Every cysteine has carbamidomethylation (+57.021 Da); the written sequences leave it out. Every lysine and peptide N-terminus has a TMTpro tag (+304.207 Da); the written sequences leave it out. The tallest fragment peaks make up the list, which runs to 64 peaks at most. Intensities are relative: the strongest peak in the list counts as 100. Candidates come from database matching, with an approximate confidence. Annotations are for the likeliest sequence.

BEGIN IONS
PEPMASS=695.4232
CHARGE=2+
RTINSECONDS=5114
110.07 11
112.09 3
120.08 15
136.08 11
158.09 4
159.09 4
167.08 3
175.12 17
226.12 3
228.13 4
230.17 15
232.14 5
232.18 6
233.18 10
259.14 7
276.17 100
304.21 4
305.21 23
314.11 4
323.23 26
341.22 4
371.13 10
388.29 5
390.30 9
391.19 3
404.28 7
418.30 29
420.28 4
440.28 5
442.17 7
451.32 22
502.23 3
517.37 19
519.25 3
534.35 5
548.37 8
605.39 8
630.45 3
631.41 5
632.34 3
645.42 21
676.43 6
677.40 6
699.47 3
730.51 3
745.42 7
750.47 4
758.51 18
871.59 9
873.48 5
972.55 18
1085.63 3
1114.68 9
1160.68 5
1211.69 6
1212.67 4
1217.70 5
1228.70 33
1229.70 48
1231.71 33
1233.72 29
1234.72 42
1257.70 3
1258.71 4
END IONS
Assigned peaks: 175.12 -> y1 +R; 276.17 -> y2 +T; 391.19 -> y3 +D; 519.25 -> y4 +Q; 632.34 -> y5 +I; 745.42 -> y6 +L; 873.48 -> y7 +Q; 972.55 -> y8 +V; 418.30 -> b1 +I; 517.37 -> b2 +V; 645.42 -> b3 +Q; 758.51 -> b4 +L; 871.59 -> b5 +I; 1114.68 -> b7 +QD; 158.09 -> y1-17; 259.14 -> y2-17; 502.23 -> y4-17; 390.30 -> a1; 730.51 -> a4; 341.22 -> internal VQL; 112.09 -> immonium R-17; 305.21 -> cleaved tag
Leading candidate: IVQLIQDTR - confident, 99%
Modifications: only the fixed ones
Calculated monoisotopic mass: 1388.8312 Da
Intensity explained: 42%
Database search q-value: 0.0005
Protein match: Carboxypeptidase N catalytic chain (CPN1, P15169)
Taxon: Homo sapiens
Measured neutral mass: 1388.832 Da

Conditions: The sample was taken from Homo sapiens. The proteins were cleaved with trypsin. For these measurements the instrument was Orbitrap Exploris 480 and fragmentation was done by HCD.